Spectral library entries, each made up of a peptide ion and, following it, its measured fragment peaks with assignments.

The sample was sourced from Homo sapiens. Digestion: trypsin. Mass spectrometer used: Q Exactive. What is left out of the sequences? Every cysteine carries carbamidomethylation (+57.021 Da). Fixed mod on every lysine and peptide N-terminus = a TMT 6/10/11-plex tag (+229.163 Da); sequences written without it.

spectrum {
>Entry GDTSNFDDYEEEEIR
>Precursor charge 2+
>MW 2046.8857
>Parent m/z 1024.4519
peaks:
{175.12, 100%} y1
{967.43, 83%} y7
{402.22, 82%} b2
{1081.46, 71%} b8
{230.17, 69%} intact tag
{288.20, 68%} y2
{136.08, 42%} imm(Y)
{704.34, 42%} b5
{966.43, 40%} b7
{721.23, 33%}
{259.09, 29%} int(EE)
{675.33, 24%} y5
{330.23, 24%}
{156.11, 22%}
{676.34, 21%} a5
{211.01, 21%}
{546.29, 20%} y4
{782.17, 20%}
{1080.46, 20%}
{558.17, 20%}
{917.79, 19%}
{1268.33, 19%}
{416.02, 18%}
{384.70, 18%}
{158.09, 17%} y1-NH3
{403.12, 17%}
{143.17, 16%}
{191.95, 15%}
{194.58, 15%}
{181.36, 15%}
}
How sure: very high